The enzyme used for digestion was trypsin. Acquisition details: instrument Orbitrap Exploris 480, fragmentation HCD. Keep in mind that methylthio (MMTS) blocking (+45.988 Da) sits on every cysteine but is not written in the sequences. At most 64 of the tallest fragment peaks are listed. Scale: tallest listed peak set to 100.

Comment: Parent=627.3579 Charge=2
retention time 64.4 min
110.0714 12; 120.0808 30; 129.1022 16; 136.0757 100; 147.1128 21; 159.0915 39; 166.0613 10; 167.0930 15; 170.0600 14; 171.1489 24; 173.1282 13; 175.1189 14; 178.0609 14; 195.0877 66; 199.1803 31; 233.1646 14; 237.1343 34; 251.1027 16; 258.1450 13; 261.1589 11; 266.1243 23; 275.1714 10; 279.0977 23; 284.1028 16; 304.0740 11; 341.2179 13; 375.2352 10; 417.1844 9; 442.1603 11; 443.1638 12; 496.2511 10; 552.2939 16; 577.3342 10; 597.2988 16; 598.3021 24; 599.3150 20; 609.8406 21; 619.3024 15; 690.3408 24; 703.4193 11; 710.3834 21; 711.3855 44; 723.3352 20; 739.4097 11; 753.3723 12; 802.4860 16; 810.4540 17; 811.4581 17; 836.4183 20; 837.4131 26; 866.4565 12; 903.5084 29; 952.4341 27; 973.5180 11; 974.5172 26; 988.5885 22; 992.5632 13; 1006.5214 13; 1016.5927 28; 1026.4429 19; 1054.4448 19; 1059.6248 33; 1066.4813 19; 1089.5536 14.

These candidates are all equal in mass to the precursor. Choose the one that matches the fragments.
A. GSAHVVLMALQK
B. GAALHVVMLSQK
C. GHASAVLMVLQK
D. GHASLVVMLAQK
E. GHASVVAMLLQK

It is E, GHASVVAMLLQK. How many b and y ions does each candidate match? 5 for A, 2 for B, 7 for C, 6 for D and 10 for E.

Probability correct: 0.99
Assigned peaks:
b2	195.0877
y10	1059.6248
b3	266.1243
y9	988.5885
y1	147.1128
y1-H2O	129.1022
y7	802.4860
a2	167.0930
y2-NH3	258.1450
imm. H	110.0714
b8	753.3723
b9	866.4565
y6	703.4193
y2	275.1714
Likely also present: WNDFAEDSLR, charge 2, m/z 626.78; its peaks: y1 175.1189, y3 375.2352, y5 619.3024, y6 690.3408, y7 837.4131, y8 952.4341, y9 1066.4813